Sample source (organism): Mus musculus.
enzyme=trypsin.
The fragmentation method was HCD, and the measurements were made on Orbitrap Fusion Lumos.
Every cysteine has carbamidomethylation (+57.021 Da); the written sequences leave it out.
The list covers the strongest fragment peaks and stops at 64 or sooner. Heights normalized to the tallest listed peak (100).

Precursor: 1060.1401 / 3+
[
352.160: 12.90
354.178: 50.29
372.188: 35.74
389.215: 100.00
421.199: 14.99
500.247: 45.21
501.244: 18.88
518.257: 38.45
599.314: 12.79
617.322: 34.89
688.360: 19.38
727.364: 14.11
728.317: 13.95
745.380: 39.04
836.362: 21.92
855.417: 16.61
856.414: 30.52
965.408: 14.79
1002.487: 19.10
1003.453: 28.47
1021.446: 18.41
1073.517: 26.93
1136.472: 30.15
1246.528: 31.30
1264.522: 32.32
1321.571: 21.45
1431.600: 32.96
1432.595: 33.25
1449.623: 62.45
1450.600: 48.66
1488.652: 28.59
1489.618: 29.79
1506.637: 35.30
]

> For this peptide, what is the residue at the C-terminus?
Q, that is, glutamine.

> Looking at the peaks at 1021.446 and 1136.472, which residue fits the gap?
The residue mass of aspartate (D) is 115.027, which matches the gap of 115.026.

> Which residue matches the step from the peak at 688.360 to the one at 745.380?
With a residue mass of 57.021, glycine (G) matches the gap of 57.020.

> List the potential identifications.
ETPWHGQGQDQGQGPSQESAAEQGAVEK[GG]Q (confident)

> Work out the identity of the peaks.
389.215: y2 +K[GG]Q, 518.257: y3 +E, 617.322: y4 +V, 688.360: y5 +A, 745.380: y6 +G, 1002.487: y8 +EQ, 1073.517: y9 +A, 836.362: b7, 1021.446: b9 +GQ, 1136.472: b10 +D, 1264.522: b11 +Q, 1321.571: b12 +G, 1449.623: b13 +Q, 1506.637: b14 +G, 372.188: y2-17, 500.247: y3-18, 599.314: y4-18, 727.364: y6-18, 855.417: y7-18, 856.414: y7-17, 1003.453: b9-18, 1246.528: b11-18, 1431.600: b13-18, 1432.595: b13-17, 1488.652: b14-18, 1489.618: b14-17, 965.408: b18-18(2+), 421.199: internal PWH

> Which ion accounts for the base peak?
The peak at m/z 389.215 comes from y2, that is, the last 2 residues (KQ), charge 1+.

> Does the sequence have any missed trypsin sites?
There are none.

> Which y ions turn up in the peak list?
y2, y3, y4, y5, y6, y8 and y9.

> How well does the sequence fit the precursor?
From the calculated m/z, 1060.1401, an error of 0.0 ppm follows.